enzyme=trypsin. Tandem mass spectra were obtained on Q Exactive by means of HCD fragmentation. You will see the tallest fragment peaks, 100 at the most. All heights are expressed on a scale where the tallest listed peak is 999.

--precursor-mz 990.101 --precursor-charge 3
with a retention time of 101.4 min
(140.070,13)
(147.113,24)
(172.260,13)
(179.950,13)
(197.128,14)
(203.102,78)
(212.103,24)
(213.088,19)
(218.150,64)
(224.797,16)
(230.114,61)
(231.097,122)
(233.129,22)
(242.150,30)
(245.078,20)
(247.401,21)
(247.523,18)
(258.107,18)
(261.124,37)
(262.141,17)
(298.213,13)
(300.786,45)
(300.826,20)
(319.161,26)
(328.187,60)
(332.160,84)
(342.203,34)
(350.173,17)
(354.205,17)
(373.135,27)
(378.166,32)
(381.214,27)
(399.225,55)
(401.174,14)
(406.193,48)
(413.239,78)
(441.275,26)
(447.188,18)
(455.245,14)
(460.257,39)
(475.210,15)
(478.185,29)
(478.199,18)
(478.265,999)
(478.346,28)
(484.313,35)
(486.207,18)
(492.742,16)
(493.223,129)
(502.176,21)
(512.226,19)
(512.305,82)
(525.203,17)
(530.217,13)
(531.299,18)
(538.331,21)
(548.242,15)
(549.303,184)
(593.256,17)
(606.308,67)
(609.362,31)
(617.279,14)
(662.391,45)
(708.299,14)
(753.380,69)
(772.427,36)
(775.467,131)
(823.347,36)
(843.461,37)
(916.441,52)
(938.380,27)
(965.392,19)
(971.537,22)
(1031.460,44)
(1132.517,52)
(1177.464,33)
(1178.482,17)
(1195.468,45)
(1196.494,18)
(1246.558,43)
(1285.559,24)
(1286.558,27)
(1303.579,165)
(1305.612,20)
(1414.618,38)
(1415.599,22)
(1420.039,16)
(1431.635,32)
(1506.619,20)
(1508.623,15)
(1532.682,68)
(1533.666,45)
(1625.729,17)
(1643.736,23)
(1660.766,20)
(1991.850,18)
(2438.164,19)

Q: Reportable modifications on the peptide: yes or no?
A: No, nothing to report.

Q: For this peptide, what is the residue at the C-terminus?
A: Residue: lysine (K).

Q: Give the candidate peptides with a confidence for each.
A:
  TEFSTQEDEQLQTQGNTDYFLSSGDK (very strong, 99%)

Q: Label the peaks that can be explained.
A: 147.113 = y1; 262.141 = y2; 319.161 = y3; 406.193 = y4; 493.223 = y5; 606.308 = y6; 753.380 = y7; 916.441 = y8; 1031.460 = y9; 1132.517 = y10; 1246.558 = y11; 1303.579 = y12; 1431.635 = y13; 1532.682 = y14; 231.097 = b2; 378.166 = b3; 823.347 = b7; 938.380 = b8; 1195.468 = b10; 475.210 = y5-H2O; 1285.559 = y12-H2O; 1286.558 = y12-NH3; 1414.618 = y13-NH3; 213.088 = b2-H2O; 447.188 = b4-H2O; 1177.464 = b10-H2O; 203.102 = a2; 350.173 = a3; 373.135 = int(QED); 502.176 = int(QEDE)

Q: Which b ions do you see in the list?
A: b2, b3, b7, b8 and b10.